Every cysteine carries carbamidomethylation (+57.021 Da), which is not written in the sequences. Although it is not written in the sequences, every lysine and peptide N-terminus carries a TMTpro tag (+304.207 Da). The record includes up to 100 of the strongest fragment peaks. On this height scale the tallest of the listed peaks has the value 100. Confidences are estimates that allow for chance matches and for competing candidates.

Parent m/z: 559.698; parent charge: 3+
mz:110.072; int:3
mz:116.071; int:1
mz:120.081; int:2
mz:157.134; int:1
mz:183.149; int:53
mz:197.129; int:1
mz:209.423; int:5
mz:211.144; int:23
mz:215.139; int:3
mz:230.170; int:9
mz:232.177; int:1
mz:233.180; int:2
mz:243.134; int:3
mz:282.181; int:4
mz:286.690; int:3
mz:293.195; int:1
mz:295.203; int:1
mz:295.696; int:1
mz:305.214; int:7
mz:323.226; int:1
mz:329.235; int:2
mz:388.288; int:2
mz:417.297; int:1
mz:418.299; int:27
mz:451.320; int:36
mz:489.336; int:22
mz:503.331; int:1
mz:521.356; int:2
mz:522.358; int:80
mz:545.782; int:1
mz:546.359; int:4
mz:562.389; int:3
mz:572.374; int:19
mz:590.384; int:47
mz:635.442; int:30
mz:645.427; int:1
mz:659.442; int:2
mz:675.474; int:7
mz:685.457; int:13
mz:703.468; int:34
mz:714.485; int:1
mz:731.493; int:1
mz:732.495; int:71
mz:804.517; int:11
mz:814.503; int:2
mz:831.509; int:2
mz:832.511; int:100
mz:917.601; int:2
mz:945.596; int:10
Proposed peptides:
#1 IATLEIPLAK (secure, 99%)
PTMs: only the fixed ones
Monoisotopic mass: 1676.0733 Da
Backbone bonds with an ion: 9 of 9
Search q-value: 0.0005
Order not shown by the fragments: none
Fragment annotation:
183.149,IP-28 internal
197.129,TL-18 internal
211.144,IP internal
215.139,TL internal
243.134,LE internal
282.181,PLA internal
305.214,cleaved tag
418.299,b1
451.320,y1
489.336,b2
522.358,y2
562.389,a3
572.374,b3-18
590.384,b3
635.442,y3
675.474,a4
685.457,b4-18
703.468,b4
714.485,y4-18
732.495,y4
804.517,a5
814.503,b5-18
832.511,b5
917.601,a6
945.596,b6

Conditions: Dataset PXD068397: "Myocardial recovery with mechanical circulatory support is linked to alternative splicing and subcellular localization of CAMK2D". The sample under study is from Homo sapiens. Peptides were produced with trypsin as the protease. Acquisition instrument: Q Exactive HF-X. Charge deconvolution was applied to those fragments whose charge was readable.